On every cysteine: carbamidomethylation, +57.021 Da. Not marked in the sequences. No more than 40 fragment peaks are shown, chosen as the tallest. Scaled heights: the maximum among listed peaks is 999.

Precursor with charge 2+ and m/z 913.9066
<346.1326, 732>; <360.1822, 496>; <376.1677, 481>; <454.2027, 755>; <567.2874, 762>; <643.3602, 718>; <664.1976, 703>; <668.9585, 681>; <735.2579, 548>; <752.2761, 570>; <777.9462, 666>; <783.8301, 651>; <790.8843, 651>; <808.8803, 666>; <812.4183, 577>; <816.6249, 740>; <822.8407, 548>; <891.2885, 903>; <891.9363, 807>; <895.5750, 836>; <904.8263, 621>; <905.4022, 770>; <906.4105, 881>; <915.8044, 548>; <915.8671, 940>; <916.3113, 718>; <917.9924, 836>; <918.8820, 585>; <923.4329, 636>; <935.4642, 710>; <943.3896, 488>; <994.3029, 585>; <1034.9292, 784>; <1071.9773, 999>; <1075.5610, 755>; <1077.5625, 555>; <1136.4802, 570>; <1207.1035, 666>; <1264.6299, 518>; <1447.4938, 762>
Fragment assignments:
567.29	y4+
1075.56	y9+
752.28	b7+
783.83	y13-NH3++
905.40	parent-NH3++
Match: VGSCCTSPNPTVCFLK (60%)
Observed mass: 1825.799 Da

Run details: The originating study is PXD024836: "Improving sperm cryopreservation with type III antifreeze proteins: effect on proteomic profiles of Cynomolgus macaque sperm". Sample details: organism: Macaca fascicularis; material: sperm. The enzyme used for digestion was trypsin. Run on timsTOF Pro.